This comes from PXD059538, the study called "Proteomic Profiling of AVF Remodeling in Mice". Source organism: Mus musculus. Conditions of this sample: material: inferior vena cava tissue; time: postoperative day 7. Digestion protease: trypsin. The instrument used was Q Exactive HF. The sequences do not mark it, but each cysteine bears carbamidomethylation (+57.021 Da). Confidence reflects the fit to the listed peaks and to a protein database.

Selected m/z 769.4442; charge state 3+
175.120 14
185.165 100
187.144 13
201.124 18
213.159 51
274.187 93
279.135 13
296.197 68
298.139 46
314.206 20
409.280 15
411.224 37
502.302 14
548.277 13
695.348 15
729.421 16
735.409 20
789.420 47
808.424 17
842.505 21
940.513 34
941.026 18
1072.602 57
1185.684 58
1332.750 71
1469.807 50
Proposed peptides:
- LVTLPEAIHFLTEIQVLDVR - 0.99
Chemical formula: C107H176N26O30; Backbone bonds with an ion: 12 of 19; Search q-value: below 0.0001; Species: Mus musculus; Measured neutral mass: 2305.311 Da; Residues the ladder does not order: L1-V2, P5-I8, T12-E13, Q15-V16, L17-D18
Marked peaks:
175.120 14 y1
185.165 100 a2
187.144 13 n/a
201.124 18 internal VT
213.159 51 b2
274.187 93 y2
279.135 13 n/a
296.197 68 b3-H2O
298.139 46 internal PEA
314.206 20 b3
409.280 15 b4-H2O
411.224 37 internal LPEA
502.302 14 y4
548.277 13 n/a
695.348 15 internal PEAIHF
729.421 16 y6
735.409 20 y12²⁺
789.420 47 n/a
808.424 17 n/a
842.505 21 y7
940.513 34 y16²⁺
941.026 18 n/a
1072.602 57 y9
1185.684 58 y10
1332.750 71 y11
1469.807 50 y12